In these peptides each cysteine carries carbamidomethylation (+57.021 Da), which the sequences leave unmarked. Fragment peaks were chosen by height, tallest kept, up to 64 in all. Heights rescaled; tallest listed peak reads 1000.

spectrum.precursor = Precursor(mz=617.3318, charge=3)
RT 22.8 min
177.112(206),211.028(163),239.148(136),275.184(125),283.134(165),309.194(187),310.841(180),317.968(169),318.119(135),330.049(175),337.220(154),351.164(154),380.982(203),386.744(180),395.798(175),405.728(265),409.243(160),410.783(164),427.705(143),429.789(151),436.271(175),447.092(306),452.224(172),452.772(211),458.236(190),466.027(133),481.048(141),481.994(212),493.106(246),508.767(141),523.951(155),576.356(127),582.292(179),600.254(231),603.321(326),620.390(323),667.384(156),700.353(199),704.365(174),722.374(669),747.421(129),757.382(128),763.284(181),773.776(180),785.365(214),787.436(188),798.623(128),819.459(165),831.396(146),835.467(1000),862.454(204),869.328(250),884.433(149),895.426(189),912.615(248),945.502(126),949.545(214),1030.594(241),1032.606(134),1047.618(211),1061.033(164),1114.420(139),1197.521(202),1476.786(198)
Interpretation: ALTTDTEAVILETGFLR
Chance of being right: 60%
Neutral mass: 1848.974 Da
Matched peaks:
704.365: y6-H2O
722.374: y6
785.365: b8-H2O
835.467: y7
884.433: b9-H2O
1030.594: y9-NH3
1047.618: y9

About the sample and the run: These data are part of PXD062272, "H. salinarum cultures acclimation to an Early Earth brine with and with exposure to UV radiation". Taxonomy: Halobacterium salinarum NRC-1. Sample details: strain: NRC-1; material: cell envelope extract; extract: cell envelope proteins, tryptic digest. Peptides were generated by digestion with trypsin. Spectra from maXis.